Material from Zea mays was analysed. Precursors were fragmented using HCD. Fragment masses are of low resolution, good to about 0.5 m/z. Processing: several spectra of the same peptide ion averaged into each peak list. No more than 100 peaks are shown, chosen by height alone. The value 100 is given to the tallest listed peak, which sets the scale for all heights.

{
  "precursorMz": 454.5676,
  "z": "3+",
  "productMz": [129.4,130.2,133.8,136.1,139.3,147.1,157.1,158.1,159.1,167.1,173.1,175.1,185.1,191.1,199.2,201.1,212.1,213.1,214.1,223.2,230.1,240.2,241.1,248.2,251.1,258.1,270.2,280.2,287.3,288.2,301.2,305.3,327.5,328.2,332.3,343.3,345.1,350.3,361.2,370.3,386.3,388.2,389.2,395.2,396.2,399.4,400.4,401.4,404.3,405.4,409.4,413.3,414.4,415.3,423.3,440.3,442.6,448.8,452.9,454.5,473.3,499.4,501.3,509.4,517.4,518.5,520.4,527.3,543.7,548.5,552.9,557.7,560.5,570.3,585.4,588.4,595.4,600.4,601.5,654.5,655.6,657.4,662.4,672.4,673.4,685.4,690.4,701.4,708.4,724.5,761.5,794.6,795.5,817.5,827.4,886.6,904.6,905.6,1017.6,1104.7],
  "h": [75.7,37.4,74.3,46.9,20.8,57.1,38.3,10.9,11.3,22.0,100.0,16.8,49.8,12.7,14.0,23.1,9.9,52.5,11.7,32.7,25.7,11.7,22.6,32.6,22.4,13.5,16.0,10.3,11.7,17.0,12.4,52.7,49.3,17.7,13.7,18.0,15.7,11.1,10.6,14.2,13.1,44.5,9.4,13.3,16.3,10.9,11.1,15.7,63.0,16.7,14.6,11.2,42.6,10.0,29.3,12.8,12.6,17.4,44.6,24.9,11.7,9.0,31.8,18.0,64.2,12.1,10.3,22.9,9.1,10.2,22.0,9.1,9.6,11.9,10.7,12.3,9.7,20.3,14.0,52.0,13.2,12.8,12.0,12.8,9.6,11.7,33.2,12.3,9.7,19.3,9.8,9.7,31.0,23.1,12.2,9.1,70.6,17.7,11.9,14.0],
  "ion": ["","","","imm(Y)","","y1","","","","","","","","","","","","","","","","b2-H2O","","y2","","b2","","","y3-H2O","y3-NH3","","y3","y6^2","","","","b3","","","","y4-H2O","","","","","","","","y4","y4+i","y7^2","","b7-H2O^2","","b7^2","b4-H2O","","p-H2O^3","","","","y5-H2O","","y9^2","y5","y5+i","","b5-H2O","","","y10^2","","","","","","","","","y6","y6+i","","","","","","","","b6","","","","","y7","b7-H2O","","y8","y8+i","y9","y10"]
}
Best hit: C[Carbamidomethyl]PSISYHLVGTK
Probability correct: 99%
Explained intensity: 39%; Bonds covered: 10 of 11